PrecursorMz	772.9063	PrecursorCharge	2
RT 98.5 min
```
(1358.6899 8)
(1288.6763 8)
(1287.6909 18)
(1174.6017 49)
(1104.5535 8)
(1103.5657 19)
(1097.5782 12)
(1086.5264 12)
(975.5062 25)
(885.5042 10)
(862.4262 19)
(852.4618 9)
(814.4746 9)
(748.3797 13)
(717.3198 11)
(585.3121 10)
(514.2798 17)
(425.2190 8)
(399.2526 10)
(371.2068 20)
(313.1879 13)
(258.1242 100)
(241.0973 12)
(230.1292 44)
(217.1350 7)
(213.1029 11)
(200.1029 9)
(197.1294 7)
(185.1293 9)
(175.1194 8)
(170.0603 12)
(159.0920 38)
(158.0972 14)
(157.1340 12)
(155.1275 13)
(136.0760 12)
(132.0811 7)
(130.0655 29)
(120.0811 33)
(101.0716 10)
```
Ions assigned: 155.1275 = y1+ +K(+8), 399.2526 = y3+ +ML, 514.2798 = y4+ +D, 585.3121 = y5+ +A, 748.3797 = y6+ +Y, 862.4262 = y7+ +N, 975.5062 = y8+ +L, 1103.5657 = y9+ +Q, 1174.6017 = y10+ +A, 1287.6909 = y11+ +I, 258.1242 = b2+ +WA, 371.2068 = b3+ +I, 230.1292 = a2+, 157.1340 = internal AI-CO, 185.1293 = internal AI, 200.1029 = internal AQ, 313.1879 = internal IAQ, 101.0716 = immonium Q, 136.0760 = immonium Y, 159.0920 = immonium W
ID: WAIAQLNYADMLK(+8), probability 0.99
Modifications: a heavy SILAC label on K13 | Elemental formula: C65[13C]6H109N15[15N]2O19S | Calculated monoisotopic mass: 1543.7948 Da | Mass error: +2.1 ppm | Cleavages seen: 10 of 12 | Source protein: Cytoplasmic dynein 1 heavy chain 1 (DYNC1H1, Q14204) | Position in protein: 3395-3407 | Taxon: Homo sapiens | Order taken from the database: W1-A2, M11-L12

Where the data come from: Species sampled: Homo sapiens. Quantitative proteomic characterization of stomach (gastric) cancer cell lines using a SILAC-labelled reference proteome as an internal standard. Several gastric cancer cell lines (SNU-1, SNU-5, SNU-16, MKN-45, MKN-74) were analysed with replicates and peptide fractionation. Sample conditions: strain: SNU-1; material: cells; health: stomach cancer; fraction: fraction 7. Protease: trypsin. Mass spectrometer Q Exactive, fragmentation HCD.